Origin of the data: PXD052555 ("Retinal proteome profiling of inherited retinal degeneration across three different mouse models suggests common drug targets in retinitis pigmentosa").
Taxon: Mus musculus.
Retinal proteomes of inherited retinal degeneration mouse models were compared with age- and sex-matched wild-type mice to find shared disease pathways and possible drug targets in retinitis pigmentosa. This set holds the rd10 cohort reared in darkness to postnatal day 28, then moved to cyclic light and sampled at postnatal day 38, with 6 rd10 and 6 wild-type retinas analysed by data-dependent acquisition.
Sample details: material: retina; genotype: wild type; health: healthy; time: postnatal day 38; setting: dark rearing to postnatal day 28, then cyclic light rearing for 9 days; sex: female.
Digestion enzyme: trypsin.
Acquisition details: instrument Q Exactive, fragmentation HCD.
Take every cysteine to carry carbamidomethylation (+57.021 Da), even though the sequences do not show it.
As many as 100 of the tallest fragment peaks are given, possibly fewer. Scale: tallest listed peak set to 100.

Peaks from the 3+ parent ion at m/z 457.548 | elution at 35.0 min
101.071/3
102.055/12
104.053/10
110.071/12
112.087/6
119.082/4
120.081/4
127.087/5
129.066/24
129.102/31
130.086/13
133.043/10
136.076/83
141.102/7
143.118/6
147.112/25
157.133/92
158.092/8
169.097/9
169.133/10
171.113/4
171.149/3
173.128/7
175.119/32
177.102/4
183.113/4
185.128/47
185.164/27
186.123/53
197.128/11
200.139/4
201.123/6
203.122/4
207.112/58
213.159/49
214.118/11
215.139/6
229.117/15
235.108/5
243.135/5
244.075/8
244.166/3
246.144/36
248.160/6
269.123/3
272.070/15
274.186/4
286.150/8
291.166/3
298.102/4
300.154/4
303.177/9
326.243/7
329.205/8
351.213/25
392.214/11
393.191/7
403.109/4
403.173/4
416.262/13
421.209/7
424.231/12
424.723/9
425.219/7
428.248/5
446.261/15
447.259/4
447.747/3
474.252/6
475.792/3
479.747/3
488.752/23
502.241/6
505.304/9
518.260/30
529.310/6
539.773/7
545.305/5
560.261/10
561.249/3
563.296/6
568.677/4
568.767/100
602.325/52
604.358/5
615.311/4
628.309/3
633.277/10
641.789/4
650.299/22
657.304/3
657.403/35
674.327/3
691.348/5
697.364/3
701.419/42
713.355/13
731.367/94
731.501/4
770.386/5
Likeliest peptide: AYCERQGLSMR
ID confidence: 0.99
Mods: only the fixed ones | Molecular formula: C55H91N19O18S2 | Calculated mass: 1369.6231 Da | Explained intensity: 27% | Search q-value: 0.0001 | Precursor neutral mass: 1369.622 Da | Order taken from the database: G7-L8, S9-M10
Ion assignments:
mz,ion
101.071,imm(Q)
102.055,imm(E)
104.053,imm(M)
112.087,imm(R-NH3)
133.043,imm(C(cam))
136.076,imm(Y)
158.092,y1-NH3
175.119,y1
207.112,a2
235.108,b2
393.191,y3
424.231,y7²⁺
479.747,y8-H2O²⁺
488.752,y8²⁺
563.296,y5
568.767,y9²⁺
641.789,y10-NH3²⁺
650.299,y10²⁺
674.327,y6-NH3
691.348,y6